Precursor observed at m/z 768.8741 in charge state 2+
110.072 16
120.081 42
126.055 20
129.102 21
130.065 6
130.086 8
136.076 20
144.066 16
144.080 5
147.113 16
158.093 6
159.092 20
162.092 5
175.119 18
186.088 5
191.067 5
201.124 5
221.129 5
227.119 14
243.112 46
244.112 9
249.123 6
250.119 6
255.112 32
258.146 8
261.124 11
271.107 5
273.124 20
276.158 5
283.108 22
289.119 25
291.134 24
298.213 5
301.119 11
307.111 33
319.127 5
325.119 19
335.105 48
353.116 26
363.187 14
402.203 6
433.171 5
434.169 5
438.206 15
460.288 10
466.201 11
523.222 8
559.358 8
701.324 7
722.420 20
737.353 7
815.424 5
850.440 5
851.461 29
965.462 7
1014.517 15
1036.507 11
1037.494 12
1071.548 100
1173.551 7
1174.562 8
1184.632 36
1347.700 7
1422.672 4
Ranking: {"[Acetyl]-M[Oxidation]YLGYEYVTAIR": "strong"}
Modifications: acetylation on the N-terminus and oxidation on M1 | Formula: C71H105N15O21S | Calculated monoisotopic mass: 1535.7330 Da | Share of listed intensity explained: 44% | Backbone bonds with an ion: 9 of 11 | Protein: Serotransferrin (TF, P02787) | Protein's organism: Homo sapiens | Residues whose order the peaks leave open: T9-I11
Ion assignments: {"175.119": "y1", "460.288": "y4", "559.358": "y5", "722.420": "y6", "851.461": "y7", "1014.517": "y8", "1071.548": "y9", "1184.632": "y10", "1347.700": "y11", "353.116": "b2", "466.201": "b3", "523.222": "b4", "158.093": "y1-NH3", "289.119": "b2-CH4SO", "335.105": "b2-H2O", "402.203": "b3-CH4SO", "325.119": "a2", "438.206": "a3", "201.124": "internal-VT", "136.076": "imm(Y)"}

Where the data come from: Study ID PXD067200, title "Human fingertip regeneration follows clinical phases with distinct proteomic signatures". Organism of origin: Homo sapiens. Recorded for this sample: material: wound fluid; clinical group: fingertip amputation wound; treatment: silicone finger cap. Protein cleavage by trypsin. MS used: Q Exactive HF.